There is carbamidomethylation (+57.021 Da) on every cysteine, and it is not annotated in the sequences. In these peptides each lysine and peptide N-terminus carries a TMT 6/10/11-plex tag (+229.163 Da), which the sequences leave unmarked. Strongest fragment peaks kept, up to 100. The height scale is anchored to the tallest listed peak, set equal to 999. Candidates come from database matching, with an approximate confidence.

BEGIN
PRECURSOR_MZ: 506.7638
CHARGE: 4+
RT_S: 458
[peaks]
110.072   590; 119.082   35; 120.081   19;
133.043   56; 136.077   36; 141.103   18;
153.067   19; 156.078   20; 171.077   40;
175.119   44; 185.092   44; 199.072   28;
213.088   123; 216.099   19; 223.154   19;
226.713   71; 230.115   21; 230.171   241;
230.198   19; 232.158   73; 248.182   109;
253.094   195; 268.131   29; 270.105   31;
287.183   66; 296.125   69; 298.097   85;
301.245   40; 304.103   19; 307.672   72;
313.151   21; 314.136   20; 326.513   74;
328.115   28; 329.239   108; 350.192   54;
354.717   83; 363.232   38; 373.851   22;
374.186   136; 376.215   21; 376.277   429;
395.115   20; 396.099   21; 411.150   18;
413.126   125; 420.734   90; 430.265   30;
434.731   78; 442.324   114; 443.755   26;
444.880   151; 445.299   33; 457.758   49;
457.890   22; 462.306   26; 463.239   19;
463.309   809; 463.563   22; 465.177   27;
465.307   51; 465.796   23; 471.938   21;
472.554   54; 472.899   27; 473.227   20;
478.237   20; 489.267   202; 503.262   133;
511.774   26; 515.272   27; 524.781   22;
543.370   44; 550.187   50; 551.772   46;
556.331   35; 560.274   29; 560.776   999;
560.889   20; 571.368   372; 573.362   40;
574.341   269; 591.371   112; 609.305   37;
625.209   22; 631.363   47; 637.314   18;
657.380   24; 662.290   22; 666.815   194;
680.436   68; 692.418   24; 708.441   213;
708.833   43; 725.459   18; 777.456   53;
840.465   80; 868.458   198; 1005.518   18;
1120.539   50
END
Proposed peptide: VLEHCHDPDTQSK
Posterior probability: 0.90
Molecular formula: C80[13C]8H140N22[15N]2O28S
Theoretical neutral mass: 2023.0199 Da
Precursor error: +3.1 ppm
Intensity explained: 74%
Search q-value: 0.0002
Stretches of unproven order: none
Explained peaks: 110.07 is immonium H, 133.04 is immonium C(cam), 185.09 is internal-DP-CO, 213.09 is internal-DP, 216.10 is internal-QS, 223.15 is y2-H2O^2+, 230.12 is internal-TQ, 230.17 is cleaved tag, 232.16 is y2^2+, 253.09 is internal-HD, 270.11 is internal-HC-CO, 287.18 is y3-H2O^2+, 296.13 is internal-PDT-H2O, 298.10 is internal-HC, 301.25 is a1, 314.14 is internal-PDT, 328.12 is internal-DPD, 329.24 is b1, 354.72 is b4^2+, 374.19 is b7^3+, 376.28 is y1, 413.13 is internal-CHD, 434.73 is b5^2+, 442.32 is b2, 444.88 is b9^3+, 445.30 is y2-H2O, 463.31 is y2, 465.18 is internal-HDPD, 503.26 is b6^2+, 543.37 is a3, 550.19 is internal-HCHD, 551.77 is b7-H2O^2+, 560.78 is b7^2+, 571.37 is b3, 573.36 is y3-H2O, 574.34 is y3-NH3, 591.37 is y3, 609.31 is b8^2+, 666.82 is b9^2+, 692.42 is y4, 840.47 is a5, 868.46 is b5, 1005.52 is b6, 1120.54 is b7

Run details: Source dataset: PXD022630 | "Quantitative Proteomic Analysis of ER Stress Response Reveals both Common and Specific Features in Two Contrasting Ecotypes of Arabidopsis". Organism: Arabidopsis thaliana. Digest: trypsin. The instrument in this experiment was Q Exactive; ions were fragmented by HCD.